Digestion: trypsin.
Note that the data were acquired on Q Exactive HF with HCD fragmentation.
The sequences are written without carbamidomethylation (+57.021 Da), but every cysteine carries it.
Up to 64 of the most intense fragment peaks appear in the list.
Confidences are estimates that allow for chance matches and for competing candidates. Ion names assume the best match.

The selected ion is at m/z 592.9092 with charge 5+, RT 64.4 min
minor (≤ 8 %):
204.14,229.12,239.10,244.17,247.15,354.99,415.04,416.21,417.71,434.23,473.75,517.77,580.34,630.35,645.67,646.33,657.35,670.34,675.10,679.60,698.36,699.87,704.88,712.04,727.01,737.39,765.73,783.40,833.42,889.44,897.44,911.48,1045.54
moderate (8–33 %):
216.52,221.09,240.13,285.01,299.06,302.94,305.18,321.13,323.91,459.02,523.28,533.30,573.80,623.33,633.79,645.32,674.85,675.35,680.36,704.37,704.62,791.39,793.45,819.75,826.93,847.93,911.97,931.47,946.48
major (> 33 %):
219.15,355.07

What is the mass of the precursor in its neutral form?
The calculation (m/z − 1.00728) × 5 returns 2959.510 Da.

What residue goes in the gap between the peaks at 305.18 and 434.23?
Delta = 129.05; match: glutamate (E) (residue mass 129.04).

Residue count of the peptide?
Residues: 25.

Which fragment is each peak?
y(2): 204.14
a(2): 219.15
b(2): 247.15
y(3): 305.18
y(4)-H2O: 416.21
y(4): 434.23
y(5): 533.30
y(6): 680.36
y(12)++: 698.36
y(14)++: 791.39
y(7): 793.45
y(21)+++: 819.75
y(15)++: 847.93
b(7): 897.44
y(16)++: 911.97

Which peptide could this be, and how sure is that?
FVEKYTELQKLGETDEEKLFVETGK
Assignment confidence: almost certain, 99%

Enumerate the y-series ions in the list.
y2, y3, y4, y5, y6, y7, y12, y14, y15, y16 and y21.

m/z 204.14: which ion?
The signal at m/z 204.14 is annotated y(2): the last 2 residues (GK), charge 1+.

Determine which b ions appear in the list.
b2 and b7.

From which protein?
Small ribosomal subunit protein mS23 (MRPS23, Q9Y3D9), residues 99 to 123.